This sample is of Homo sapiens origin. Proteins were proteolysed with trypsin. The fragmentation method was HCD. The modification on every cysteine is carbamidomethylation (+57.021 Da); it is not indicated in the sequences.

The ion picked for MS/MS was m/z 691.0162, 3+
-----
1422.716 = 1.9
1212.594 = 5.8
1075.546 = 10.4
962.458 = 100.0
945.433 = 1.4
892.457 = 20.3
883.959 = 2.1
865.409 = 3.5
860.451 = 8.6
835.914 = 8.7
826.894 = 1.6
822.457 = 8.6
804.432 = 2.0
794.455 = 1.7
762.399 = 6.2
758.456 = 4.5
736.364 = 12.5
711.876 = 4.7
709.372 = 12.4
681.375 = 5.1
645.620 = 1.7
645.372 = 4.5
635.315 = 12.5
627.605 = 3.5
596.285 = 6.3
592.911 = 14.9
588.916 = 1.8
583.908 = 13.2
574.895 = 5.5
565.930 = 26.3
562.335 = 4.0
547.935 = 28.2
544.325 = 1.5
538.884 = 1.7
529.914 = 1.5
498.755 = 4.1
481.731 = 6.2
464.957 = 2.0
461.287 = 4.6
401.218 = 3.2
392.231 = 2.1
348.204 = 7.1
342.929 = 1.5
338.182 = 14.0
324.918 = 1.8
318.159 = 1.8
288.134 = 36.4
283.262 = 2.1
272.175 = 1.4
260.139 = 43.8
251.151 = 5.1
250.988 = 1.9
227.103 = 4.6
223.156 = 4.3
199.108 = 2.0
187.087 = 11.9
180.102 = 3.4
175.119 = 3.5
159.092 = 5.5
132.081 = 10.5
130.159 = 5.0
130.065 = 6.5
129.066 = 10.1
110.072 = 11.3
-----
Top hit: TWLM[Oxidation]TPLHIPETPAEYR (near certain, 99%)
PTMs: oxidation on M4 | Elemental formula: C95H143N23O27S | Error: +1.1 ppm | Share of listed intensity explained: 61% | Species: Homo sapiens
Peak labels:
110.072,imm H
159.092,imm W
175.119,y1
199.108,int TP
223.156,int LH-CO
227.103,int PE
251.151,int LH
260.139,a2
288.134,b2
318.159,y5^2+
338.182,y2
348.204,int PLH
401.218,b3
461.287,int PLHI
481.731,y8^2+
498.755,b8^2+
635.315,y5
711.876,y12^2+
736.364,y6
762.399,y13^2+
835.914,y14^2+
865.409,y7
892.457,y15^2+
945.433,y8-NH3
962.458,y8
1075.546,y9
1212.594,y10
1422.716,y12